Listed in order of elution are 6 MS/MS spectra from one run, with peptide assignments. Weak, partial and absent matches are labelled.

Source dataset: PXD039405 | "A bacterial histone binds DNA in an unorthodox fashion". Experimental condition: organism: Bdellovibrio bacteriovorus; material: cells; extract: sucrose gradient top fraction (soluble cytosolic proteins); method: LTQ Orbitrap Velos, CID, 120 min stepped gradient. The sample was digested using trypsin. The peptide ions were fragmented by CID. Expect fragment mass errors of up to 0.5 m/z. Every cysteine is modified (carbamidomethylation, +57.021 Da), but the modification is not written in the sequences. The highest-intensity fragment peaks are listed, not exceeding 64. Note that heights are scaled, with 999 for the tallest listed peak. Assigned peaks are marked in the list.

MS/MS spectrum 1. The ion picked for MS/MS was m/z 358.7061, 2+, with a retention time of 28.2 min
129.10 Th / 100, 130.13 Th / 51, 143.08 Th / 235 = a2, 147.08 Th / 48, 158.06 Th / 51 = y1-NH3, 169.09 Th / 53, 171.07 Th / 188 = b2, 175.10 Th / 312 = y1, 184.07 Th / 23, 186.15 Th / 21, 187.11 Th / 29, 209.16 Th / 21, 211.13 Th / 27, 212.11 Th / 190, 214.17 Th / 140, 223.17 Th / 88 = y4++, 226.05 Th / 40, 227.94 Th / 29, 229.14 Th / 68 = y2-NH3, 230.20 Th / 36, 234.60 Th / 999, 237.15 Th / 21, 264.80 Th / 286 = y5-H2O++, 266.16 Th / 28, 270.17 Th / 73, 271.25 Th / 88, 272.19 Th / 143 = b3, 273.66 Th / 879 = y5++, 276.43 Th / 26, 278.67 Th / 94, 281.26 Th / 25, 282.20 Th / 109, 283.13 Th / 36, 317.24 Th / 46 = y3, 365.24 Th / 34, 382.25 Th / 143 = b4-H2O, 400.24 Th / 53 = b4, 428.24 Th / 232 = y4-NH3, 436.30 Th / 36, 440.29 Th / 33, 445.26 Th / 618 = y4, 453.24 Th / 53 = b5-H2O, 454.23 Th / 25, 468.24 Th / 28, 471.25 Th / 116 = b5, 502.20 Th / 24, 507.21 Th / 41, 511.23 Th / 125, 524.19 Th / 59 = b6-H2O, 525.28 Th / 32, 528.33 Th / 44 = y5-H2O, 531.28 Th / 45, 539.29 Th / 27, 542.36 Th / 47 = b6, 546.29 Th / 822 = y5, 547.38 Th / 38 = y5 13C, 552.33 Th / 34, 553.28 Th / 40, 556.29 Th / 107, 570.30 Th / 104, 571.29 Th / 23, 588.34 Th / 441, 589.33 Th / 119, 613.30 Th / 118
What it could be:
1) GLTQAAR (prob. 85%)
Precursor mass error: -0.1 ppm
Share of listed intensity explained: 55%
Protein: Flagellin (fliC, P04949)
Location: 60-66
Precursor neutral mass: 715.398 Da

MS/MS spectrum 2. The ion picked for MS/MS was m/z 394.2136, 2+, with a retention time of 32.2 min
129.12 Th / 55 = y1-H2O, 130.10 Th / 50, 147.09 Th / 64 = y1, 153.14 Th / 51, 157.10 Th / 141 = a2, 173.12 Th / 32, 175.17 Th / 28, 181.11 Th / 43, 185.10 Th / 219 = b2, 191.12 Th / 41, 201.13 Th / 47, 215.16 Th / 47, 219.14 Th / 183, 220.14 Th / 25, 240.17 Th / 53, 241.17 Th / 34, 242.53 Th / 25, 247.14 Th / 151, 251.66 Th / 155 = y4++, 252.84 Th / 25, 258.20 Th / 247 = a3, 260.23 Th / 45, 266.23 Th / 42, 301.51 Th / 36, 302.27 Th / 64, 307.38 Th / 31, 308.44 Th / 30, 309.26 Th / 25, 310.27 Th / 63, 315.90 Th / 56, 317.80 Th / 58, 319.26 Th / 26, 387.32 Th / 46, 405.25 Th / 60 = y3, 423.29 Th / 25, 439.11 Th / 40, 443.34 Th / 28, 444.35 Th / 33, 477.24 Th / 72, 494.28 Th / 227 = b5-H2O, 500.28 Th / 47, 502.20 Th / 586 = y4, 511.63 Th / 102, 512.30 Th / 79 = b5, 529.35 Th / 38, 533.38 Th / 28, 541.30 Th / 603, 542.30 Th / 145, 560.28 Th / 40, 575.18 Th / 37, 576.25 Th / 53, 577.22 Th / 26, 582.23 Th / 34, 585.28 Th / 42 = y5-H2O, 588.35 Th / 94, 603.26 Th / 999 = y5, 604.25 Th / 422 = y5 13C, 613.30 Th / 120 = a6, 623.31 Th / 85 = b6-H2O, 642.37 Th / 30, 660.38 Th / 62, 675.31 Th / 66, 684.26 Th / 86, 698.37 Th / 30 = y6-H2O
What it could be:
1) ALTPEEK (prob. 85%)
Precursor mass error: +0.4 ppm
Share of listed intensity explained: 54%
Precursor neutral mass: 786.413 Da

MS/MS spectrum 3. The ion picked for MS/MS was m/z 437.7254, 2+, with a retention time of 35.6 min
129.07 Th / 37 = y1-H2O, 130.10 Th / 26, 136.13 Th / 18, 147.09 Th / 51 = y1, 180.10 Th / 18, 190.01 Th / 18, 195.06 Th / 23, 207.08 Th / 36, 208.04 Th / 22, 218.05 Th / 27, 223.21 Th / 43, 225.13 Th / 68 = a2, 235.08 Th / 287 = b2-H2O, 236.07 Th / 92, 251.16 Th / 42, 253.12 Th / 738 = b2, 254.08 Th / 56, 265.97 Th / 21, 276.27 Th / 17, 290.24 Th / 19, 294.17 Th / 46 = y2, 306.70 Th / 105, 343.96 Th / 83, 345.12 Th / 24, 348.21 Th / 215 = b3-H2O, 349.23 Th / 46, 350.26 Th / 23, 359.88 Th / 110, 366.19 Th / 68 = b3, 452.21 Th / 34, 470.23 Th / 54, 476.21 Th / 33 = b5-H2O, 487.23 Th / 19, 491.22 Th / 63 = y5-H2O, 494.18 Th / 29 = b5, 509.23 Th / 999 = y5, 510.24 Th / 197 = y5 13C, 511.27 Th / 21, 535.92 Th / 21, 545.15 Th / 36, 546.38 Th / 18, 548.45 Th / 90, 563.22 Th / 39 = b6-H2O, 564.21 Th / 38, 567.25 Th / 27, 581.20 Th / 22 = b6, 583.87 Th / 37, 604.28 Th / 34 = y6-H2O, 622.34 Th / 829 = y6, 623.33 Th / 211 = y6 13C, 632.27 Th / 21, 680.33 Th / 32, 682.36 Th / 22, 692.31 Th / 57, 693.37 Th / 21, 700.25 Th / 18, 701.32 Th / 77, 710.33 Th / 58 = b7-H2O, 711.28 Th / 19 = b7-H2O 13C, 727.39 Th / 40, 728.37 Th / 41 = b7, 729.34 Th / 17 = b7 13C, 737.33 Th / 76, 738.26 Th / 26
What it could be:
1) DHIAGSFK (prob. 50%)
2) DHLSGAFK (prob. 25%)
More than one peptide fits the precursor and some of the fragments.
Precursor neutral mass: 873.436 Da

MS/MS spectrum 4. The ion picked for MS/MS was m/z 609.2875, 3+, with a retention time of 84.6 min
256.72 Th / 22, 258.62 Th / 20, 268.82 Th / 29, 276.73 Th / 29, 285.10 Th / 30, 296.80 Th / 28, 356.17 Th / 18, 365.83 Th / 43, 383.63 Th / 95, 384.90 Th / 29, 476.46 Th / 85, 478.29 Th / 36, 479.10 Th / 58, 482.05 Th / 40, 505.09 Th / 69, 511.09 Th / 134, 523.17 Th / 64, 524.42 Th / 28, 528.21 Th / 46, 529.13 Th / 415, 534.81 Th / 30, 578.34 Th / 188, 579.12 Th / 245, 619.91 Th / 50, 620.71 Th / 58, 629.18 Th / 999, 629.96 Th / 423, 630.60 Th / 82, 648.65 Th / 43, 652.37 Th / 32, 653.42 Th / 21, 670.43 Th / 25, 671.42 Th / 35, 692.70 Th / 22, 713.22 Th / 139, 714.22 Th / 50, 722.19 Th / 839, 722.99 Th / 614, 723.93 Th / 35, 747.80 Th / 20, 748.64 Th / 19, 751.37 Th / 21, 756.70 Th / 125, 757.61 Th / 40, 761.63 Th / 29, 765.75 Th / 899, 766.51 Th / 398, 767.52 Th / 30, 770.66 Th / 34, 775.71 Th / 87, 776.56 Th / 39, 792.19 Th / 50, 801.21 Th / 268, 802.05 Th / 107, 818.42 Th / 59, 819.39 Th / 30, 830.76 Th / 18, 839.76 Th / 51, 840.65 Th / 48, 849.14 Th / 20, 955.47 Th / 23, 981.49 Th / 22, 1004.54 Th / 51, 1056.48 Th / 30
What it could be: no reliable match
Precursor neutral mass: 1824.841 Da

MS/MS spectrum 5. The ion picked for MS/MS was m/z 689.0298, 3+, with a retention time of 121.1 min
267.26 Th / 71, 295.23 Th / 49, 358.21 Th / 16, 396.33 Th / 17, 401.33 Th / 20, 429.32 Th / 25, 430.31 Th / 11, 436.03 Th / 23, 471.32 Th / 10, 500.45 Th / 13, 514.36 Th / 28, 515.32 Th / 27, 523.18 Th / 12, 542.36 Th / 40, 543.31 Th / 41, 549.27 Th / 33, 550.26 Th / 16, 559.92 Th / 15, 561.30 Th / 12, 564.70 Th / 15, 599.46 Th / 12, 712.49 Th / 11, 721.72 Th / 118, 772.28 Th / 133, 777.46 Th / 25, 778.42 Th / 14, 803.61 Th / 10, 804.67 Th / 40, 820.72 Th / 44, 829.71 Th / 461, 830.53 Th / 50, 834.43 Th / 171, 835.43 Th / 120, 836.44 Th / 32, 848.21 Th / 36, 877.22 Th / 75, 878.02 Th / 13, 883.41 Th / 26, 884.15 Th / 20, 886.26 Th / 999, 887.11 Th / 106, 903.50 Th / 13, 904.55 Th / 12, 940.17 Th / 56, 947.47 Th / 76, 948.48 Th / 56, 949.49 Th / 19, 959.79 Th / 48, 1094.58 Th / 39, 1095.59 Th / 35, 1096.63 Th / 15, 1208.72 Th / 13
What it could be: none found
Precursor neutral mass: 2064.068 Da

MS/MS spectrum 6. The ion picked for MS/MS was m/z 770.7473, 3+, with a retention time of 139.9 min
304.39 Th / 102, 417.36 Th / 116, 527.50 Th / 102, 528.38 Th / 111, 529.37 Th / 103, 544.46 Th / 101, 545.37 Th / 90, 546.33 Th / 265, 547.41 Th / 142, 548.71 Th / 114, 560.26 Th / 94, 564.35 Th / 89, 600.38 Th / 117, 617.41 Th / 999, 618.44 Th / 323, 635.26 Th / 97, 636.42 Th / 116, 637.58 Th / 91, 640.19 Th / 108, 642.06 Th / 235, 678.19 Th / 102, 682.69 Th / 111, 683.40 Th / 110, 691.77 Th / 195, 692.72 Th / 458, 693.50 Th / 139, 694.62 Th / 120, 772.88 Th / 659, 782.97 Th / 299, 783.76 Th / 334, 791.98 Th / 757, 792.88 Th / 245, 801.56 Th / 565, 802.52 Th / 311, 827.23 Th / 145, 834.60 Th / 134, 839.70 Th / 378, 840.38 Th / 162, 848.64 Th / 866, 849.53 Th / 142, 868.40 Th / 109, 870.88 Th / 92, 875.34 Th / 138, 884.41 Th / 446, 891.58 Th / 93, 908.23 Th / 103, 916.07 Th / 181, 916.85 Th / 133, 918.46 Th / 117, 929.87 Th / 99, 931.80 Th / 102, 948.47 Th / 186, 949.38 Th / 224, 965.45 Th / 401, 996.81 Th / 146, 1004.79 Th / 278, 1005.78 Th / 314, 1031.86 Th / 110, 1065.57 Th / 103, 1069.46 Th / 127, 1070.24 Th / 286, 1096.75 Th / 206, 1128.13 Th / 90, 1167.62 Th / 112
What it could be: not identified
Precursor neutral mass: 2309.220 Da